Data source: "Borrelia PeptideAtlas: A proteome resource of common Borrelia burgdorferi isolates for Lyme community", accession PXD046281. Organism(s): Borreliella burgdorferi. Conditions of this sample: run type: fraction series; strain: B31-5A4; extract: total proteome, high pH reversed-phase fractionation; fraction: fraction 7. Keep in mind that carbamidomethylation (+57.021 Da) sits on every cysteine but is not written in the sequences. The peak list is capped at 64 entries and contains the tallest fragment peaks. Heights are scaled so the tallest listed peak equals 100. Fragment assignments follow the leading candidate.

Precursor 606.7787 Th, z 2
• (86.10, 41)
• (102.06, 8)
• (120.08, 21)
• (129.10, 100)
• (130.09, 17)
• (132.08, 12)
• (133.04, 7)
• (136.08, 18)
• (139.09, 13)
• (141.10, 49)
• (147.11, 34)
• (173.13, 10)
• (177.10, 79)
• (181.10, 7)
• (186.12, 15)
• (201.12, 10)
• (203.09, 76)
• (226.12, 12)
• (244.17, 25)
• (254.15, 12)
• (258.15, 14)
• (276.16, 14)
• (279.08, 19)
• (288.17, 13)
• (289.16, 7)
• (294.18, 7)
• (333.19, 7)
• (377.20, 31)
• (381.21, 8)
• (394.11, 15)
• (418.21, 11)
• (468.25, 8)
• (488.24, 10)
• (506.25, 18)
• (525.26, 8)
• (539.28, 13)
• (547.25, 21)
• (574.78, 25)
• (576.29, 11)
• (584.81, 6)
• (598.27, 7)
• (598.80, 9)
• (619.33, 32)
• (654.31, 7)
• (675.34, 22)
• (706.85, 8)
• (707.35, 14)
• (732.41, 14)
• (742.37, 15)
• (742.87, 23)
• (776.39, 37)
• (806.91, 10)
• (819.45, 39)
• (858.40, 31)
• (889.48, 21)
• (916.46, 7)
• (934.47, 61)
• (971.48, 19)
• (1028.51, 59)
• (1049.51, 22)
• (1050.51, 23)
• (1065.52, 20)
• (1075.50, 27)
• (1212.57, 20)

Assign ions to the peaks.
147.11 [y1 +K], 276.16 [y2 +E], 377.20 [y3 +T], 506.25 [y4 +E], 619.33 [y5 +L], 732.41 [y6 +L], 819.45 [y7 +S], 934.47 [y8 +D], 1065.52 [y9 +M], 279.08 [b2 +M[Oxidation]M], 394.11 [b3 +D], 129.10 [y1-18], 130.09 [y1-17], 258.15 [y2-18], 488.24 [y4-18], 916.46 [y8-18], 574.78 [prec-64(2+)], 598.27 [prec-17(2+)], 86.10 [imm L/I], 102.06 [imm E]

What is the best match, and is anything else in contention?
M[Oxidation]MDSLLETEK
Assignment confidence: 0.90
Not ruled out: MM[Oxidation]DSLLETEK (0.10)
The fragments leave the site open.

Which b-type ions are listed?
b2 and b3.

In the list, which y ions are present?
y1, y2, y3, y4, y5, y6, y7, y8 and y9.

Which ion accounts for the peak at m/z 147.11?
Peak m/z 147.11 -> y1: the last residue (K), charge 1+.